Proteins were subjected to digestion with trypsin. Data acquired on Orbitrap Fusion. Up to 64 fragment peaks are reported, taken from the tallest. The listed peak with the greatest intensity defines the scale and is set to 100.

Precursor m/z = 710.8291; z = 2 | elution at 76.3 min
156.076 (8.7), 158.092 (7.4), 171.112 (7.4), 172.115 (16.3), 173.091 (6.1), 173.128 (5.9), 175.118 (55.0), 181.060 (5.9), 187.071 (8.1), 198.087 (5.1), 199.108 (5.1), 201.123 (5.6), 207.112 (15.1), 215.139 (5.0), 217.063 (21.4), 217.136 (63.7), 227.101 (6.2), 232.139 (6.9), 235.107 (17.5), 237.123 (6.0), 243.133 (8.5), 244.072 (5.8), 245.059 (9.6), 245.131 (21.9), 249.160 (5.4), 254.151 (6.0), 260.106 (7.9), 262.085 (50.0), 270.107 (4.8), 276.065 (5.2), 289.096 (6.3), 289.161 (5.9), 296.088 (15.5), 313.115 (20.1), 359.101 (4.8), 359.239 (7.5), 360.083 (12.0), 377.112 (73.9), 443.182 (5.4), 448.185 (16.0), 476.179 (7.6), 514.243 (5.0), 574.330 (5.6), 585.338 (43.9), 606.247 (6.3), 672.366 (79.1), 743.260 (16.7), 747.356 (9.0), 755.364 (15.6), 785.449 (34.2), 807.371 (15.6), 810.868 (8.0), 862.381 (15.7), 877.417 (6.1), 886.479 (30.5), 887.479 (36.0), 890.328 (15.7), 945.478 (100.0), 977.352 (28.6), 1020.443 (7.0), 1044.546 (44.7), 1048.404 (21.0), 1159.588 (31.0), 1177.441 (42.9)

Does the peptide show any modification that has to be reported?
Yes, report oxidation on M1 and carbamidomethylation on C5.

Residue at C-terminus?
Arginine, written R.

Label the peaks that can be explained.
175.118 y1 | 359.239 y3 | 585.338 y5 | 672.366 y6 | 785.449 y7 | 945.478 y8 | 1044.546 y9 | 262.085 b2 | 377.112 b3 | 476.179 b4 | 158.092 y1-NH3 | 198.087 b2-CH4SO | 244.072 b2-H2O | 245.059 b2-NH3 | 313.115 b3-CH4SO | 359.101 b3-H2O | 360.083 b3-NH3 | 448.185 a4 | 173.128 IS-CO internal | 199.108 PE-CO internal | 201.123 IS internal | 227.101 PE internal | 260.106 VC[Carbamidomethyl] internal

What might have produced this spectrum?
M[Oxidation]NDVC[Carbamidomethyl]ISPEALR, 0.99